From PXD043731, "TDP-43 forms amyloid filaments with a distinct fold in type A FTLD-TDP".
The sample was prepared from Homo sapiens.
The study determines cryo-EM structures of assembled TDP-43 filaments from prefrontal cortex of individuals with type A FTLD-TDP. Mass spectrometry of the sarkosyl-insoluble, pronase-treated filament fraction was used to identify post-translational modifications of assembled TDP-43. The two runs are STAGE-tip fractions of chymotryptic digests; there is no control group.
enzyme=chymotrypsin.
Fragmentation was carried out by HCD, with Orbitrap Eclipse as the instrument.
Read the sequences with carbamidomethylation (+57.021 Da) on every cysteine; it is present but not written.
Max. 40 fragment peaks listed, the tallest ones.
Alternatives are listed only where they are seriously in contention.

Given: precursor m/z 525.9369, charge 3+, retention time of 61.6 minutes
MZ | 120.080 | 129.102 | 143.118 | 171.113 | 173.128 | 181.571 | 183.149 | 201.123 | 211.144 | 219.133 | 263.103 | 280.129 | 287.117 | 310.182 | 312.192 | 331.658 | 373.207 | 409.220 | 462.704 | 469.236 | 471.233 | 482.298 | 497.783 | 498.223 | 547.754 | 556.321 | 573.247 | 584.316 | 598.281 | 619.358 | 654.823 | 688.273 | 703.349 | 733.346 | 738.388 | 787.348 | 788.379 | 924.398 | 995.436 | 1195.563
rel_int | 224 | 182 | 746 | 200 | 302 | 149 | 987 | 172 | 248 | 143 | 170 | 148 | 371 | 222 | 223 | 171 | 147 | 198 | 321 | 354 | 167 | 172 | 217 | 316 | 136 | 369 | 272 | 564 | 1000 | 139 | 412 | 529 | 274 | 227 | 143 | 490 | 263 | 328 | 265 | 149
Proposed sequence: GLPITVAHVDGQTHM, almost certain, 99%
Elemental formula: C68H110N20O21S; Theoretical neutral mass: 1574.7875 Da; Mass error: +0.9 ppm; Cleavages seen: 10 of 14; Source protein: Glutathione S-transferase kappa 1 (GSTK1, Q9Y2Q3); Peptide ends: one end was not made by the enzyme; Residues the ladder does not order: G1-L2, G11-T13, H14-M15
Marked peaks: 287.117 y2 | 573.247 y5 | 688.273 y6 | 787.348 y7 | 924.398 y8 | 462.704 y8²⁺ | 995.436 y9 | 498.223 y9²⁺ | 547.754 y10²⁺ | 1195.563 y11 | 598.281 y11²⁺ | 654.823 y12²⁺ | 703.349 y13²⁺ | 469.236 y13³⁺ | 171.113 b2 | 482.298 b5 | 143.118 a2 | 173.128 internal TV-CO | 183.149 internal LP-CO | 201.123 internal TV | 211.144 internal LP | 312.192 internal PIT | 409.220 internal TVAH | 619.358 internal PITVAH